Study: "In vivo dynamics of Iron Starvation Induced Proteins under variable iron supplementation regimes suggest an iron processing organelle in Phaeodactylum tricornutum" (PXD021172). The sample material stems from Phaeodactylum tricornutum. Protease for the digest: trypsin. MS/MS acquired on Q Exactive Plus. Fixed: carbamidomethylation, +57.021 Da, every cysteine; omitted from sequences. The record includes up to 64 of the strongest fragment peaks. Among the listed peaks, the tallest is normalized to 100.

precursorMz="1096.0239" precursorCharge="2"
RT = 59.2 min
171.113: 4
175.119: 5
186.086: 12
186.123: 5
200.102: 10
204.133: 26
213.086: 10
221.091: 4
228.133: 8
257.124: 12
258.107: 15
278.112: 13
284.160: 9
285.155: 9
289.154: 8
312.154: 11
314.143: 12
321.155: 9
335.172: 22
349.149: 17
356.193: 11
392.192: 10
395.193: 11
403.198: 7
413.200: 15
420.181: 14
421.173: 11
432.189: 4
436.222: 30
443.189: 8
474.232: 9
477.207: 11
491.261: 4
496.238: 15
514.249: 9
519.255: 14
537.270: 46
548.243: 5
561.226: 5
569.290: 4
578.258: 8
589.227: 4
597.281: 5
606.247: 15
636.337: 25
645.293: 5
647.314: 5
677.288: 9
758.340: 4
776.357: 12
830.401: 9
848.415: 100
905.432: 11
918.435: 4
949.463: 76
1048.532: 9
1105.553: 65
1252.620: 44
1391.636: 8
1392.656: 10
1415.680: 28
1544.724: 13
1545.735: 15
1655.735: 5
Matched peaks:
y8	848.42
y9	949.46
y11	1105.55
y5	537.27
y12	1252.62
y4	436.22
y13	1415.68
y2	204.13
y6	636.34
y3	335.17
int. AYGG	349.15
y14 M+1	1545.74
int. VTPD	413.20
int. QE	258.11
b6	519.26
int. YGG	278.11
y14	1544.72
int. GGA	186.09
b8	776.36
int. GAQ	257.12
int. GGAQ	314.14
int. QEY	421.17
int. PDV	312.15
int. AQ	200.10
int. PD	213.09
y8-H2O	830.40
y10	1048.53
int. PDVTT	514.25
int. PDVTTM	645.29
b7	647.31
y2-H2O	186.12
int. YG	221.09
a6	491.26
b2	171.11
b8-H2O	758.34
ID: VAYGGAQEYFGVTPDVTTMGK, 99%
Modifications: none | Elemental formula: C98H147N23O32S | Precursor error: +1.3 ppm | Share of listed intensity explained: 75% | Species: Phaeodactylum tricornutum